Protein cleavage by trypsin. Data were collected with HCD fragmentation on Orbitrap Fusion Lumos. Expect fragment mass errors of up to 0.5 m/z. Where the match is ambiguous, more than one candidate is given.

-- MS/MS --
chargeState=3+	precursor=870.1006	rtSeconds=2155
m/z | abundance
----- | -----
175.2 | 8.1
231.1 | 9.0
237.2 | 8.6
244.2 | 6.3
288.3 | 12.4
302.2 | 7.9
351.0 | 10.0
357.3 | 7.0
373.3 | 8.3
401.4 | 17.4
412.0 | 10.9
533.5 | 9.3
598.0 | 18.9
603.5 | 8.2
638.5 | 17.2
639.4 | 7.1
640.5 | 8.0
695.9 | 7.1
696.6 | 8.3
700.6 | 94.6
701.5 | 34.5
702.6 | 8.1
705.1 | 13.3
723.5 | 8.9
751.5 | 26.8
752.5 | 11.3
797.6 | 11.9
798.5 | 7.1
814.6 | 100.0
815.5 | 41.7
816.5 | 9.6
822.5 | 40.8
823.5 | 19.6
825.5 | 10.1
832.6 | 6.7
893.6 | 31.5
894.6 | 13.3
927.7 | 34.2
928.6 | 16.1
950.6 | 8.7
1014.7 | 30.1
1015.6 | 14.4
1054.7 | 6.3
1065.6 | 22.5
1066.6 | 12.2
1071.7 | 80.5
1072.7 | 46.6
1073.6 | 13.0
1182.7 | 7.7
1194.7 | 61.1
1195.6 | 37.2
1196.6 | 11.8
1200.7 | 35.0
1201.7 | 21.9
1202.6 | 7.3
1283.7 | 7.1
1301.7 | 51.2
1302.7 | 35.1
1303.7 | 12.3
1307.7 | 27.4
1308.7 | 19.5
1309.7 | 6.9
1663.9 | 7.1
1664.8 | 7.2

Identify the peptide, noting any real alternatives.
VHTGDQLAAGDEITEGSINPSDILR
Reliability: 0.99

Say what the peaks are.
y1: 175.2
b2: 237.2
y2: 288.3
y5^2+: 302.2
y6^2+: 351.0
y3: 401.4
b8^2+: 412.0
b11^2+: 533.5
b12^2+: 598.0
y5: 603.5
b6: 638.5
b6 M+1: 639.4
b14-H2O^2+: 695.9
y6: 700.6
y6 M+1: 701.5
b14^2+: 705.1
a7: 723.5
b7: 751.5
b7 M+1: 752.5
y7-NH3: 797.6
y7-NH3 M+1: 798.5
y7: 814.6
y7 M+1: 815.5
b8: 822.5
b8 M+1: 823.5
b17-H2O^2+: 832.6
b9: 893.6
b9 M+1: 894.6
y8: 927.7
y8 M+1: 928.6
b10: 950.6
y9: 1014.7
y9 M+1: 1015.6
y10-NH3: 1054.7
b11: 1065.6
b11 M+1: 1066.6
y10: 1071.7
y10 M+1: 1072.7
y11-H2O: 1182.7
b12: 1194.7
b12 M+1: 1195.6
y11: 1200.7
y11 M+1: 1201.7
y12-H2O: 1283.7
y12: 1301.7
y12 M+1: 1302.7
b13: 1307.7
b13 M+1: 1308.7
b17-H2O: 1663.9

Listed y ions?
y1, y2, y3, y5, y6, y7, y8, y9, y10, y11 and y12.

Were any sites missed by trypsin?
Zero.

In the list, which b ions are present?
b2, b6, b7, b8, b9, b10, b11, b12, b13 and b14.